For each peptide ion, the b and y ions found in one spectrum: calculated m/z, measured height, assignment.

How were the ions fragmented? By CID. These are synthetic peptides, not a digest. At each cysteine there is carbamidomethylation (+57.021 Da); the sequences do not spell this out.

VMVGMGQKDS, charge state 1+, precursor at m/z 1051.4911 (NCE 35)
349.172 [5] y3
387.206 [2] b4
477.230 [3] y4
518.247 [5] b5
534.252 [18] y5
575.268 [4] b6
665.292 [12] y6
703.327 [30] b7
722.314 [54] y7
821.382 [53] y8
831.422 [16] b8
946.448 [100] b9
952.423 [4] y9

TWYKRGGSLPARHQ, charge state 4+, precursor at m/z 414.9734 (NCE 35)
147.076 [4] y1
147.417 [4] y3+++
171.096 [1] y4+++
220.622 [1] y3++
245.803 [1] b5+++
256.140 [1] y4++
270.152 [1] y7+++
284.135 [1] y2
288.134 [12] b2
289.159 [2] y8+++
290.150 [1] b4++
304.667 [16] y5++
308.167 [1] y9+++
312.828 [1] b8+++
360.200 [3] y10+++
361.209 [2] y6++
368.200 [6] b5++
382.873 [5] b10+++
396.711 [3] b6++
406.552 [9] b11+++
425.222 [1] b7++
433.236 [1] y8++
440.236 [2] y3
451.198 [9] b3
457.253 [100] y12+++
468.738 [1] b8++
504.272 [75] b13+++
511.274 [7] y4
519.280 [20] y13+++
525.280 [6] b9++
539.797 [1] y10++
573.806 [1] b10++
579.293 [1] b4
603.844 [1] y11++
608.326 [10] y5
609.325 [4] b11++
685.376 [1] y12++
687.375 [7] b12++
721.410 [1] y6
735.394 [1] b5
755.905 [1] b13++
792.415 [1] b6
849.437 [1] b7
922.485 [1] y9
1049.553 [1] b9
1217.643 [1] b11

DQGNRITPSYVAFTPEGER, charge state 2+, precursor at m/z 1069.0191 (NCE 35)
301.114 [1] b3
304.162 [1] y2
361.183 [3] y3
415.157 [1] b4
485.241 [1] b9++
490.226 [1] y4
503.254 [1] y9++
571.258 [1] b5
587.278 [3] y5
616.307 [1] b11++
628.301 [1] y11++
676.828 [1] y12++
684.342 [1] b6
688.326 [1] y6
725.360 [1] b13++
727.352 [1] y13++
785.390 [1] b7
824.410 [1] b15++
835.394 [1] y7
882.443 [1] b8
906.432 [2] y8
917.442 [1] b17++
918.966 [1] y16++
947.476 [3] y17++
969.475 [1] b9
981.963 [3] b18++
1005.500 [2] y9
1011.506 [100] y18++
1132.538 [1] b10
1168.563 [1] y10
1231.607 [1] b11
1255.595 [1] y11
1302.644 [1] b12
1352.648 [6] y12
1449.712 [1] b13
1453.696 [3] y13
1550.760 [2] b14
1566.780 [2] y14
1647.812 [1] b15
1722.881 [1] y15
1776.855 [3] b16
1833.877 [1] b17
1836.924 [1] y16
1962.919 [1] b18

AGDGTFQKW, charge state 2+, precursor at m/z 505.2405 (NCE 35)
205.097 [48] y1
244.093 [8] b3
301.114 [15] b4
304.663 [2] y4++
333.192 [58] y2
355.187 [3] y5++
402.162 [12] b5
403.196 [7] b8++
441.211 [100] y7++
461.251 [37] y3
469.722 [52] y8++
549.230 [8] b6
608.319 [50] y4
677.289 [30] b7
709.367 [22] y5
766.388 [15] y6
805.384 [71] b8
881.415 [24] y7
938.437 [7] y8

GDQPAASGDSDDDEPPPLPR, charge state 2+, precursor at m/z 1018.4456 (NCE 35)
301.114 [1] b3
385.256 [1] y3
398.167 [1] b4
469.204 [2] b5
482.309 [4] y4
540.241 [5] b6
579.361 [13] y5
619.288 [1] y11++
627.273 [3] b7
676.414 [81] y6
676.802 [81] y12++
684.295 [1] b8
705.313 [1] y13++
748.829 [1] y14++
784.347 [2] y15++
799.322 [3] b9
805.457 [11] y7
868.392 [100] y17++
886.354 [2] b10
920.484 [6] y8
932.421 [10] y18++
1001.381 [7] b11
1035.510 [5] y9
1116.408 [3] b12
1150.537 [5] y10
1231.435 [7] b13
1237.570 [12] y11
1352.596 [5] y12
1360.477 [23] b14
1409.618 [19] y13
1457.530 [3] b15
1496.650 [24] y14
1554.583 [1] b16
1567.687 [9] y15
1638.724 [2] y16
1651.635 [1] b17
1735.777 [3] y17
1764.719 [4] b18
1861.772 [1] b19
1863.836 [1] y18

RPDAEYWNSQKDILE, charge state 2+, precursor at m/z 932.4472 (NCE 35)
261.145 [1] y2
369.188 [14] b3
374.229 [1] y3
440.225 [4] b4
489.255 [1] y4
516.730 [2] b8++
560.246 [2] b9++
569.268 [20] b5
617.350 [9] y5
624.276 [2] b10++
648.317 [1] y10++
688.323 [6] b11++
712.838 [1] y11++
732.331 [33] b6
745.409 [6] y6
745.837 [80] b12++
748.357 [1] y12++
802.379 [100] b13++
805.870 [1] y13++
832.441 [8] y7
854.397 [1] y14++
858.921 [69] b14++
918.410 [27] b7
946.484 [3] y8
1032.453 [37] b8
1119.485 [18] b9
1132.563 [7] y9
1247.544 [51] b10
1295.627 [7] y10
1375.639 [12] b11
1424.669 [1] y11
1490.666 [3] b12
1495.706 [16] y12
1603.750 [1] b13
1610.733 [15] y13
1707.786 [1] y14
1716.834 [1] b14

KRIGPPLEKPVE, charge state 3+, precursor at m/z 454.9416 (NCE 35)
143.105 [1] b2++
148.060 [13] y1
199.647 [1] b3++
228.158 [1] b4++
247.129 [2] y2
276.684 [29] b5++
285.203 [5] b2
301.163 [1] y5++
325.211 [18] b6++
344.182 [16] y3
381.753 [36] b7++
398.287 [4] b3
406.232 [67] y7++
446.274 [14] b8++
455.309 [1] b4
472.277 [11] y4
483.269 [2] y9++
510.322 [17] b9++
539.811 [3] y10++
552.362 [9] b5
558.848 [5] b10++
601.319 [63] y5
608.382 [100] b11++
617.861 [18] y11++
649.414 [1] b6
714.403 [30] y6
762.498 [4] b7
811.456 [38] y7
891.541 [4] b8
908.509 [1] y8
965.530 [1] y9
1019.636 [1] b9
1078.614 [1] y10

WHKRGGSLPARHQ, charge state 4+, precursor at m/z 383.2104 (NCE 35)
147.076 [4] y1
151.418 [1] b3+++
171.096 [1] y4+++
203.447 [1] y5+++
203.452 [1] b4+++
222.459 [1] b5+++
226.624 [1] b3++
241.142 [1] y6+++
241.466 [1] b6+++
256.140 [1] y4++
270.152 [1] y7+++
284.135 [2] y2
289.159 [1] y8+++
304.667 [20] y5++
304.674 [20] b4++
308.167 [1] y9+++
308.172 [1] b8+++
324.146 [13] b2
333.185 [1] b5++
340.523 [2] b9+++
360.200 [8] y10+++
361.209 [2] y6++
402.899 [37] y11+++
404.725 [2] y7++
405.212 [2] b7++
416.235 [5] b11+++
440.236 [3] y3
448.585 [90] y12+++
461.922 [100] b12+++
511.274 [4] y4
539.797 [1] y10++
545.799 [1] b10++
603.844 [3] y11++
608.326 [9] y5
608.342 [9] b4
623.849 [7] b11++
665.363 [1] b5
721.410 [1] y6
722.385 [1] b6
809.417 [1] b7
922.485 [1] y9
922.501 [1] b8
1019.553 [1] b9
1090.590 [1] b10

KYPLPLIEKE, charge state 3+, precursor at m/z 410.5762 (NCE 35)
146.586 [1] b2++
148.060 [3] y1
195.113 [1] b3++
203.103 [1] y3++
251.655 [1] b4++
259.645 [21] y4++
276.155 [3] y2
292.166 [1] b2
300.181 [100] b5++
316.187 [1] y5++
356.723 [26] b6++
364.713 [64] y6++
389.218 [6] b3
405.198 [1] y3
413.265 [1] b7++
421.255 [1] y7++
469.781 [1] y8++
477.787 [3] b8++
502.302 [66] b4
518.282 [89] y4
541.834 [6] b9++
551.313 [2] y9++
599.355 [7] b5
631.366 [20] y5
712.439 [24] b6
728.419 [5] y6
825.523 [1] b7
841.503 [1] y7
954.566 [1] b8

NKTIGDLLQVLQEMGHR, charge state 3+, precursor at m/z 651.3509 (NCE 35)
185.103 [1] y3++
229.142 [1] b4++
243.145 [9] b2
312.178 [2] y2
315.145 [2] y5++
315.166 [2] b6++
344.193 [4] b3
369.199 [5] y3
379.174 [2] y6++
428.250 [2] b8++
435.716 [5] y7++
457.277 [2] b4
485.250 [3] y8++
492.280 [3] b9++
500.240 [7] y4
514.298 [1] b5
541.814 [7] b10++
549.280 [3] y9++
598.356 [4] b11++
605.822 [3] y10++
629.282 [14] y5
629.325 [14] b6
662.364 [3] y11++
662.385 [3] b12++
719.877 [2] y12++
726.906 [2] b13++
742.409 [4] b7
748.388 [27] y13++
757.341 [13] y6
792.427 [1] b14++
804.930 [43] y14++
855.454 [100] y15++
855.493 [100] b8
870.425 [15] y7
889.467 [4] b16++
919.501 [2] y16++
969.493 [5] y8
983.552 [3] b9
1082.620 [4] b10
1097.552 [2] y9
1195.704 [1] b11
1210.636 [1] y10
1323.720 [1] y11
1323.763 [1] b12
1452.806 [1] b13
1495.769 [1] y13
1640.868 [1] b15

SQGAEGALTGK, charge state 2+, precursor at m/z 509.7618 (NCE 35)
147.113 [1] y1
204.134 [3] y2
216.098 [30] b2
245.155 [1] y5++
273.119 [5] b3
305.182 [5] y3
338.187 [1] y7++
344.156 [4] b4
402.217 [1] y9++
418.266 [4] y4
466.246 [4] y10++
473.199 [4] b5
489.303 [2] y5
530.221 [1] b6
546.325 [19] y6
601.258 [1] b7
675.367 [18] y7
714.342 [3] b8
746.404 [6] y8
803.426 [100] y9
815.389 [3] b9
872.411 [1] b10
931.484 [1] y10

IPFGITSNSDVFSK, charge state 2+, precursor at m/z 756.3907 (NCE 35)
234.145 [4] y2
358.213 [3] b3
381.213 [12] y3
415.234 [15] b4
442.211 [1] y8++
480.282 [18] y4
492.735 [1] y9++
528.318 [12] b5
549.277 [1] y10++
577.788 [2] y11++
595.309 [4] y5
629.366 [6] b6
651.322 [12] y12++
682.341 [11] y6
699.849 [100] y13++
716.398 [7] b7
796.384 [16] y7
830.441 [4] b8
883.416 [31] y8
917.473 [1] b9
984.463 [73] y9
1032.500 [19] b10
1097.547 [11] y10
1131.568 [11] b11
1154.569 [33] y11
1278.636 [6] b12
1301.637 [25] y12
1365.668 [2] b13
1398.690 [3] y13